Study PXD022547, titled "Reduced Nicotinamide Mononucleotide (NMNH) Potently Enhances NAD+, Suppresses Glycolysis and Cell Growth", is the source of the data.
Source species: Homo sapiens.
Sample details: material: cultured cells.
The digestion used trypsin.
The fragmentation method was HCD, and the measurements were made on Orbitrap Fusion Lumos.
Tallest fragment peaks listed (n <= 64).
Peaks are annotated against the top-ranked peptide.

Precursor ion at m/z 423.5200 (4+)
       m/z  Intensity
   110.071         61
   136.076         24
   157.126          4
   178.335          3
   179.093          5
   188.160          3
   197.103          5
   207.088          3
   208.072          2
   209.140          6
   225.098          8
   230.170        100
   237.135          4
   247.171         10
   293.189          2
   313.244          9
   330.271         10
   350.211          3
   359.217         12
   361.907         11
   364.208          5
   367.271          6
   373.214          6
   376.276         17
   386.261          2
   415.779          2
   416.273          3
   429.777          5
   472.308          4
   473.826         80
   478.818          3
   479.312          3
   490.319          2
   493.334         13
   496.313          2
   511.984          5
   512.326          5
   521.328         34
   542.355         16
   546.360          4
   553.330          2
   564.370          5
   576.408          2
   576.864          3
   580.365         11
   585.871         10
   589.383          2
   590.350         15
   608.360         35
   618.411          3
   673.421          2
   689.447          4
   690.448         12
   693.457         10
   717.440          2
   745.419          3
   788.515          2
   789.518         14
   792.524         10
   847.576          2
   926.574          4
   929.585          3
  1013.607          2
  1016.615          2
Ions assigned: 376.276 [y_1+]; 367.271 [y_2++]; 847.576 [y_3+]; 473.826 [y_4++]; 542.355 [y_5++]; 361.907 [y_5+++]; 585.871 [y_6++]; 521.328 [b_2+]; 608.360 [b_3+]; 745.419 [b_4+]; 373.214 [b_4++]; 415.779 [y_3-NH3++]; 576.864 [y_6-H2O++]; 590.350 [b_3-H2O+]; 364.208 [b_4-H2O++]; 330.271 [a_1+]; 493.334 [a_2+]; 580.365 [a_3+]; 197.103 [SH-CO internal]; 207.088 [SH-H2O internal]; 209.140 [HV-CO internal]; 225.098 [SH internal]; 237.135 [HV internal]; 472.308 [NK(+229.16) internal]; 110.071 [immonium H]; 136.076 [immonium Y]; 230.170 [whole tag]
Matches:
  K(+229.16)YSHVNK(+229.16)K(+229.16)	90%
PTMs: a TMT 6/10/11-plex tag on K1, a TMT 6/10/11-plex tag on K7 and a TMT 6/10/11-plex tag on K8
Formula: C69[13C]12H134N17[15N]3O18
Precursor error: +0.6 ppm
Share of listed intensity explained: 74%
Bond coverage: 6 of 7
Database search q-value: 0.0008
From protein: Structural maintenance of chromosomes protein 3 (SMC3, Q9UQE7)
Protein's organism: Homo sapiens
Neutral mass: 1690.051 Da